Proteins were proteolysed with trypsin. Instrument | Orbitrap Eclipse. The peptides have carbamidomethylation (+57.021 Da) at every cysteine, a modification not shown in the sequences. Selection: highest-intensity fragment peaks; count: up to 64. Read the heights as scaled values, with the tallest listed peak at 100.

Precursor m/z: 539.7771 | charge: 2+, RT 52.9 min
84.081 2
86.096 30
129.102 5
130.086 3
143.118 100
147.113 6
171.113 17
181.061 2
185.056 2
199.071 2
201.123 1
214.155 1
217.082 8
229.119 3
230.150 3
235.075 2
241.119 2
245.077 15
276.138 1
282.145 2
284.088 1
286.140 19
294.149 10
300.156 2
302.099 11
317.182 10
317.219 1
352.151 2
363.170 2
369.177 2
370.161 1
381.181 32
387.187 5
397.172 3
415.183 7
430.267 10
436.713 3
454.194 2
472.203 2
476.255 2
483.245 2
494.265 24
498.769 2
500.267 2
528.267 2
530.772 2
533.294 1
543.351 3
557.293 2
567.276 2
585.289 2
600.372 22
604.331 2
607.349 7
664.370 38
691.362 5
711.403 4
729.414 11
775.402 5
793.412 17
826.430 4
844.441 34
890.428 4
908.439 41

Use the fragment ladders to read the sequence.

Precursor neutral mass is 1077.540 Da (m/z 539.7771, charge state 2+).

y ladder (C-terminus first), start = water + proton (19.018):
y1 147.113: +128.095 = K
y2 294.149: +147.036 = M(+15.99)
y3 381.181: +87.032 = S
y4 494.265: +113.084 = L/I
y5 607.349: +113.084 = L/I
y6 664.370: +57.021 = G
y7 793.412: +129.042 = E
y8 908.439: +115.027 = D
Gap between the last y ion and the whole peptide (MH+): 170.11 = a gap (could be A + V, or G + L/I, in either order)

b ions: N-terminus first, starting mass one proton (1.007):
b2 171.113: +170.106 = a gap (could be A + V, or G + L/I, in either order)
b3 286.140: +115.027 = D
b4 415.183: +129.043 = E
b5 472.203: +57.020 = G
b6 585.289: +113.086 = L/I

That gives (170.106 Da)DEGLLSM[Oxidation]K; these steps do not settle the rest. Mass does not tell L from I, so L stands for either.

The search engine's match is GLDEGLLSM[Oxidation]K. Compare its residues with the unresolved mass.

Gap 170.106 -> GL (170.106)
The whole peptide comes to 1077.538 Da, against 1077.540 measured.

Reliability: 99%
Assignments:
mz,ion
84.081,imm. K-NH3
86.096,imm. L/I
129.102,y1-H2O+
130.086,y1-NH3+
143.118,a2+
147.113,y1+
171.113,b2+
201.123,internal LS
217.082,internal DE-CO
229.119,internal LD
230.150,y2-CH4SO+
235.075,internal SM[Oxidation]
245.077,internal DE
276.138,y2-H2O+
282.145,internal EGL-H2O
284.088,internal DEG-H2O
286.140,b3+
294.149,y2+
300.156,internal EGL
302.099,internal DEG
317.182,y3-CH4SO+
363.170,y3-H2O+
381.181,y3+
387.187,a4+
397.172,b4-H2O+
415.183,b4+
430.267,y4-CH4SO+
454.194,b5-H2O+
472.203,b5+
476.255,y4-H2O+
494.265,y4+
530.772,precursor-H2O++
543.351,y5-CH4SO+
557.293,a6+
567.276,b6-H2O+
585.289,b6+
600.372,y6-CH4SO+
607.349,y5+
664.370,y6+
729.414,y7-CH4SO+
775.402,y7-H2O+
793.412,y7+
844.441,y8-CH4SO+
890.428,y8-H2O+
908.439,y8+